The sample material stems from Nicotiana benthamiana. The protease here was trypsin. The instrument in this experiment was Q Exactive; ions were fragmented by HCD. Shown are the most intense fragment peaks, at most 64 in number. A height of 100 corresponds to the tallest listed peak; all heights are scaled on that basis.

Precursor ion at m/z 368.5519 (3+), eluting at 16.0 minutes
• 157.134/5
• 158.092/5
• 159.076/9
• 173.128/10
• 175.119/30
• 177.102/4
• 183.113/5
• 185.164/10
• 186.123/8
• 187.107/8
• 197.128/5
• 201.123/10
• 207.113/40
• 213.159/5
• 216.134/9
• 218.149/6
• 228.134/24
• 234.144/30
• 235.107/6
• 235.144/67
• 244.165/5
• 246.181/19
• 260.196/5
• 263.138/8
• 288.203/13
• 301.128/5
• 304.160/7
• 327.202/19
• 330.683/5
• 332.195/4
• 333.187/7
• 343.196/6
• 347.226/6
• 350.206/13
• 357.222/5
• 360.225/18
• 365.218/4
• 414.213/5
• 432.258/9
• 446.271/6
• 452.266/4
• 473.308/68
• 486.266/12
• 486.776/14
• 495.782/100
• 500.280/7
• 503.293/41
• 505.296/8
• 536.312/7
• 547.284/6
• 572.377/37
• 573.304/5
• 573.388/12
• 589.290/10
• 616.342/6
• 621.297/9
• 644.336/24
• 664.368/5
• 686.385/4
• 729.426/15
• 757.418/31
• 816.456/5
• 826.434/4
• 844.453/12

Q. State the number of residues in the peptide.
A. 10 amino acid residues.

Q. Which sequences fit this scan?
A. ISRLESALSK
Chance of being right: 0.99
Next best: -

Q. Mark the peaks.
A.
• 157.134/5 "none"
• 158.092/5 "none"
• 159.076/9 "none"
• 173.128/10 "a2"
• 175.119/30 "none"
• 177.102/4 "none"
• 183.113/5 "b2-H2O"
• 185.164/10 "none"
• 186.123/8 "none"
• 187.107/8 "none"
• 197.128/5 "none"
• 201.123/10 "b2"
• 207.113/40 "none"
• 213.159/5 "none"
• 216.134/9 "y2-H2O"
• 218.149/6 "none"
• 228.134/24 "none"
• 234.144/30 "y2"
• 235.107/6 "none"
• 235.144/67 "none"
• 244.165/5 "none"
• 246.181/19 "none"
• 260.196/5 "none"
• 263.138/8 "none"
• 288.203/13 "none"
• 301.128/5 "none"
• 304.160/7 "none"
• 327.202/19 "none"
• 330.683/5 "none"
• 332.195/4 "none"
• 333.187/7 "none"
• 343.196/6 "none"
• 347.226/6 "y3"
• 350.206/13 "none"
• 357.222/5 "b3"
• 360.225/18 "none"
• 365.218/4 "none"
• 414.213/5 "none"
• 432.258/9 "none"
• 446.271/6 "none"
• 452.266/4 "y8++"
• 473.308/68 "none"
• 486.266/12 "int(SRLE)"
• 486.776/14 "y9-H2O++"
• 495.782/100 "y9++"
• 500.280/7 "none"
• 503.293/41 "none"
• 505.296/8 "y5"
• 536.312/7 "none"
• 547.284/6 "none"
• 572.377/37 "none"
• 573.304/5 "none"
• 573.388/12 "none"
• 589.290/10 "none"
• 616.342/6 "none"
• 621.297/9 "none"
• 644.336/24 "none"
• 664.368/5 "none"
• 686.385/4 "b6"
• 729.426/15 "a7"
• 757.418/31 "b7"
• 816.456/5 "none"
• 826.434/4 "none"
• 844.453/12 "none"

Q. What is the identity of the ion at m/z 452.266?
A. What appears at m/z 452.266 is y8++, namely the last 8 residues (RLESALSK), charge 2+.

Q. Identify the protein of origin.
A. Sucrose synthase (LOC104246100, A0A1U7YLM4, Nicotiana sylvestris), residues 203 to 212 (not unique: other genes encoding it, 2).

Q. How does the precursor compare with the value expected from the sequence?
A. By calculation the m/z is 368.5522, which means an error of -0.7 ppm.

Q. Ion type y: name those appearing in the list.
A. y2, y3, y5, y8 and y9.